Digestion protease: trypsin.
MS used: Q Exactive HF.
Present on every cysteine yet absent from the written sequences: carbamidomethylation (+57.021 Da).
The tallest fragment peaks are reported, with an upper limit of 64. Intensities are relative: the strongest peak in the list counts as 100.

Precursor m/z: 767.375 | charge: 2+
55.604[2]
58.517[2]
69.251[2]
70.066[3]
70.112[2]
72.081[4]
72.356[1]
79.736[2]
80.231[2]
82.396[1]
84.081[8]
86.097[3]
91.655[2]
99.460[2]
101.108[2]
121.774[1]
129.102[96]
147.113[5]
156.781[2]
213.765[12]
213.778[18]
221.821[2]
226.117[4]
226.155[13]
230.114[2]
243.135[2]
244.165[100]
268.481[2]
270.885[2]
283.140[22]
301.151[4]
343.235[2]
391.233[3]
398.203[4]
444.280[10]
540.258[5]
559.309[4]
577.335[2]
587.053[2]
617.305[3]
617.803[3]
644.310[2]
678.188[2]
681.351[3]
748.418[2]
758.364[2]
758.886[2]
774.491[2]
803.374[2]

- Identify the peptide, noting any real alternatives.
  GDKPGYLEDDTVPK
Confidence in the match: 99%

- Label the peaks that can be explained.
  {"y2": 244.165, "y1-H2O": 129.102, "b3-H2O": 283.140, "y2-H2O": 226.155, "y4": 444.280, "imm. K-NH3": 84.081, "y1": 147.113, "b4": 398.203, "imm. V": 72.081, "y5": 559.309, "b3": 301.151, "y11²⁺ iso1": 617.803, "y11²⁺": 617.305, "imm. P": 70.066, "imm. L/I": 86.097, "y12²⁺": 681.351, "y7": 803.374, "imm. K": 101.108, "precursor-H2O²⁺": 758.364, "y3": 343.235, "int(LE)": 243.135}